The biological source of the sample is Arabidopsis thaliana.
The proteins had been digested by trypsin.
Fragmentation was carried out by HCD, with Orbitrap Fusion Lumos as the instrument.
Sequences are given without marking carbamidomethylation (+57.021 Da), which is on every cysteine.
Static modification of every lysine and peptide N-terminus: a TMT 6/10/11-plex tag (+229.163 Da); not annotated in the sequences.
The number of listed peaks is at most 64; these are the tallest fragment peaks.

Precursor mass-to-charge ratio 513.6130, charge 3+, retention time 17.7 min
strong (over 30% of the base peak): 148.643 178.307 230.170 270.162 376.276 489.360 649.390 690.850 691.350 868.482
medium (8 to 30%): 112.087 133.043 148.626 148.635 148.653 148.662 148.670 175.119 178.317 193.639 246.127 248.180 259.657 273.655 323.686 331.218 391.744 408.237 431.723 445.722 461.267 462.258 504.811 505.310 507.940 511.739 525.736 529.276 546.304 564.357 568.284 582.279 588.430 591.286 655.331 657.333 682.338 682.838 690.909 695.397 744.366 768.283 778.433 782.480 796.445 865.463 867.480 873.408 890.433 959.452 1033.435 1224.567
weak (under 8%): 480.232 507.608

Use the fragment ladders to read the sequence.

At charge 3+, a precursor m/z of 513.6130 gives a neutral mass of 1537.817 Da.

y ladder, starting at 19.018 for water plus a proton, read from the C-terminus:
y1 376.276: +357.258 = K(+229.16)
y2 489.360: +113.084 = L/I
y3 649.390: +160.030 = C(+57.02)
y4 778.433: +129.043 = E
y5 865.463: +87.030 = S
MH+ exceeds the last y ion by 673.36, corresponding to a gap, left open

Reading from the N-terminal end, the b series starts at a proton (1.007):
b2 546.304: +545.297 = possibly C(+57.02) + R, after taking off the terminal +229.16
b 890.433: +344.129 = a gap, left open
Beyond the last b ion, up to the whole peptide (MH+, less water): 630.38 = a gap, left open

From b 546.304, y 865.463 and the neutral mass: 128.06 = Q

Together the steps give [545.297 Da]QSECLK, with each open stretch written as its mass. Each L may be isoleucine.

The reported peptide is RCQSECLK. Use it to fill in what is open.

545.297 = (tmt)-RC(cam) (calculated 545.295)
Peptide mass: 1537.811 Da (calculated).

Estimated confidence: very high, 99%
What each peak is:
376.28  y1+
489.36  y2+
649.39  y3+
778.43  y4+
865.46  y5+
193.64  b1++
546.30  b2+
273.66  b2++
890.43  b5+
445.72  b5++
525.74  b6++
582.28  b7++
529.28  b2-NH3+
657.33  b3-NH3+
744.37  b4-NH3+
873.41  b5-NH3+
1033.44  b6-NH3+
507.61  parent-H2O+++
507.94  parent-NH3+++
112.09  Imm-R-NH3
133.04  Imm-C(cam)
230.17  intact tag